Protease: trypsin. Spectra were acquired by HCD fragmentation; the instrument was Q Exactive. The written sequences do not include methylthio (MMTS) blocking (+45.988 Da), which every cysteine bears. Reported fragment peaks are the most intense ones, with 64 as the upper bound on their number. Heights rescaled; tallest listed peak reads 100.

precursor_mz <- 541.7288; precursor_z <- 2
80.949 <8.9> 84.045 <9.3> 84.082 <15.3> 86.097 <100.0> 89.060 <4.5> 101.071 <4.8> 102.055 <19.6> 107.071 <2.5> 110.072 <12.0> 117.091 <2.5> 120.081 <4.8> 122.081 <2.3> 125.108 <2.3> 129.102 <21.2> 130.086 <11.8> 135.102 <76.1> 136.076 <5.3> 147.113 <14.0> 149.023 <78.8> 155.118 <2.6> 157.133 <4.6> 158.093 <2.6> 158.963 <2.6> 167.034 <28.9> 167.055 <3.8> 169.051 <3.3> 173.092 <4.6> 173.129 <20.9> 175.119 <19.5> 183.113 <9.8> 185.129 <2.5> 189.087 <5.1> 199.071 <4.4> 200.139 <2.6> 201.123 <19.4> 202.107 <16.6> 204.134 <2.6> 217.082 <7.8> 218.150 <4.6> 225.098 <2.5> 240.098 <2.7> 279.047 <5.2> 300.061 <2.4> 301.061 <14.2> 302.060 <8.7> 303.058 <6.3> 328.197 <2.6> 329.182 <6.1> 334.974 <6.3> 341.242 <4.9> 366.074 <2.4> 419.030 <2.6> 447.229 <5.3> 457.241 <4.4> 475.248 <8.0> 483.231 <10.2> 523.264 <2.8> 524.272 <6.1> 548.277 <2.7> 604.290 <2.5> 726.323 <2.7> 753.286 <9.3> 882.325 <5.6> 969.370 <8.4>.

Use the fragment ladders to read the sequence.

The precursor, m/z 541.7288 with charge state 2+, has neutral mass 1081.443 Da.

y ions read from the C-terminal end; the starting point is water plus a proton (19.018):
y1 147.113: +128.095 = K
y2 218.150: +71.037 = A
y4 475.248: +257.098 = perhaps A + W, or E + Q (order unknown)
y5 604.290: +129.042 = E
y6 753.286: +148.996 = C(+45.99)
y7 882.325: +129.039 = E
y8 969.370: +87.045 = S
Between the last y ion and the whole peptide (MH+): 113.08 = L/I

These steps get as far as LSECE[gap 257.098]AK, leaving the gaps open. Leu and Ile weigh the same, so both are written L.

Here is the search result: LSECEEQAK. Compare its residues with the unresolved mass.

EQ accounts for the 257.098 gap (calc. 257.101).
Peptide mass: 1081.442 Da (calculated).

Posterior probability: 0.99
Assigned peaks: y1 at 147.113, y2 at 218.150, y4 at 475.248, y5 at 604.290, y6 at 753.286, y7 at 882.325, y8 at 969.370, b2 at 201.123, y1-H2O at 129.102, y1-NH3 at 130.086, y2-H2O at 200.139, y3-H2O at 328.197, y3-NH3 at 329.182, y4-H2O at 457.241, b2-H2O at 183.113, a2 at 173.129, internal SEC at 366.074, imm. E-H2O at 84.045, imm. K-NH3 at 84.082, imm. L/I at 86.097, imm. Q at 101.071, imm. E at 102.055